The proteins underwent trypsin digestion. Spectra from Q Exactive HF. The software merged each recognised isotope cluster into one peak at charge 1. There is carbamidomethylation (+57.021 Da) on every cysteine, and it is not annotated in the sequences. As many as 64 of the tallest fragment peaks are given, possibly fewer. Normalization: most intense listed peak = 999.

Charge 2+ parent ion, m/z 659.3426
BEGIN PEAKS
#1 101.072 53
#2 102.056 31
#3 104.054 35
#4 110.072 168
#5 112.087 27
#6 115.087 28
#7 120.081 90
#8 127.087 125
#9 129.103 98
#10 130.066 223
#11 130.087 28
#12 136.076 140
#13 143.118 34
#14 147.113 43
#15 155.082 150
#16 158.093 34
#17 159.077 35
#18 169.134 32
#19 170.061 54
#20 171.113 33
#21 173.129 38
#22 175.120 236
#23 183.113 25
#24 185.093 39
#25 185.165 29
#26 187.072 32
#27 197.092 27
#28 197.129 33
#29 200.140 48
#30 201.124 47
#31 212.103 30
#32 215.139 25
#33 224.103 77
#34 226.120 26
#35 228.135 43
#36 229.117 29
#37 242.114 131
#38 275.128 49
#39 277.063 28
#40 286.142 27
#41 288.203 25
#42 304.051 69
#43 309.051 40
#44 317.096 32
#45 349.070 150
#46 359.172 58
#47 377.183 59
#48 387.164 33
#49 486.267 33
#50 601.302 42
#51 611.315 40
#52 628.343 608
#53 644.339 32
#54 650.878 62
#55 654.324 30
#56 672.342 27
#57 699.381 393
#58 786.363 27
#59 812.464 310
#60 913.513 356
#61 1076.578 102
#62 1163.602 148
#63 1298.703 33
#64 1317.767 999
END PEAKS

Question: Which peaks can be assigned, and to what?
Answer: E immonium 102.056; R-NH3 immonium 112.087; a2 127.087; Y immonium 136.076; int. GL-CO 143.118; b2 155.082; y1-NH3 158.093; int. GL 171.113; y1 175.120; int. PS 185.093; int. TL-H2O 197.129; int. PGG 212.103; int. TL 215.139; b3-H2O 224.103; int. APG 226.120; int. GGL 228.135; b3 242.114; b4-H2O 387.164; b6-H2O 601.302; y6-NH3 611.315; y6 628.343; b7-H2O 672.342; y7 699.381; y8 812.464; y9 913.513; y10 1076.578; y11 1163.602

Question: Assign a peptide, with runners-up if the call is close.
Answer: GPSYTLAPGGLER, probability 99%

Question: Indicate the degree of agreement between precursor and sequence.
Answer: With a calculated m/z of 659.3435, the error comes to -1.4 ppm.